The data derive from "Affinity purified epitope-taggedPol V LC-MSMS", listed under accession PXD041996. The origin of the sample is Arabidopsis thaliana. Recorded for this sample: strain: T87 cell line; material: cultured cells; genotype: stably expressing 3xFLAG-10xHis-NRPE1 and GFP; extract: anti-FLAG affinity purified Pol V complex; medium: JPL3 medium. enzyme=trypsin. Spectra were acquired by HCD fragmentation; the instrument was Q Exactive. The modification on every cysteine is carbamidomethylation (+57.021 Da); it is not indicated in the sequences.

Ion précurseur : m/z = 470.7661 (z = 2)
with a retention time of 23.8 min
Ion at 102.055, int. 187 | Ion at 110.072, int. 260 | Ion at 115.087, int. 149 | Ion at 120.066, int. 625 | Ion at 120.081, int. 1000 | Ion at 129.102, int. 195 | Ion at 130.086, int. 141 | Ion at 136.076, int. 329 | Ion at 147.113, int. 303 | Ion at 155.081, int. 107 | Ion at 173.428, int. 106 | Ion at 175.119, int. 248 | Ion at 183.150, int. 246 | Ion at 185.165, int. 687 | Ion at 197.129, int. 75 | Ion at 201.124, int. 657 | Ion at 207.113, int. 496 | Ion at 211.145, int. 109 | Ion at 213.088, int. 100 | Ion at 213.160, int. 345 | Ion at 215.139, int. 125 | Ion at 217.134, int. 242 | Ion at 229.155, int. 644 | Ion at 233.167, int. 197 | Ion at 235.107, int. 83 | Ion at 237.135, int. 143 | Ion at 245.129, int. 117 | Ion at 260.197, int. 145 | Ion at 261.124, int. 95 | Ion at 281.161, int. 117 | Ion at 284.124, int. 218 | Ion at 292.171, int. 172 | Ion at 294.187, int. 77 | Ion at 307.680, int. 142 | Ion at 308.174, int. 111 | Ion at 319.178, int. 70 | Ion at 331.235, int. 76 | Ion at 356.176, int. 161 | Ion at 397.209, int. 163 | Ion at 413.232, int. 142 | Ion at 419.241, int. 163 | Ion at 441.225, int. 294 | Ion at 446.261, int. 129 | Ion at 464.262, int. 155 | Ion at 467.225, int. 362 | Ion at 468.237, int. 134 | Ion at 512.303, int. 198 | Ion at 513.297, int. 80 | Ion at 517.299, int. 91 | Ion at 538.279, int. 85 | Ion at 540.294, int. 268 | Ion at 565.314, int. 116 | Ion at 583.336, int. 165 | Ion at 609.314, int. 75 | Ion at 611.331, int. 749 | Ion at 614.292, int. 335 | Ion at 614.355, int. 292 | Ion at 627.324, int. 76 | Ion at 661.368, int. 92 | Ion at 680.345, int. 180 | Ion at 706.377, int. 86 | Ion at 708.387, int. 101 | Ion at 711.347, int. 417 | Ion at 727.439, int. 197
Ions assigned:
ion	m/z
y1	120.07
b4	441.23
b5	540.29
b6	611.33
b7	708.39
y1-H2O	102.06
y2-H2O	215.14
a4	413.23
a6	583.34
int HVA	308.17
Imm-H	110.07
Imm-F	120.08
Proposed peptide: FGVHVAPIT
P(correct): 0.98
PTMs: none; Elemental formula: C45H69N11O11; Mass error: -0.2 ppm; Explained intensity: 28%; Termini: one end was not made by the enzyme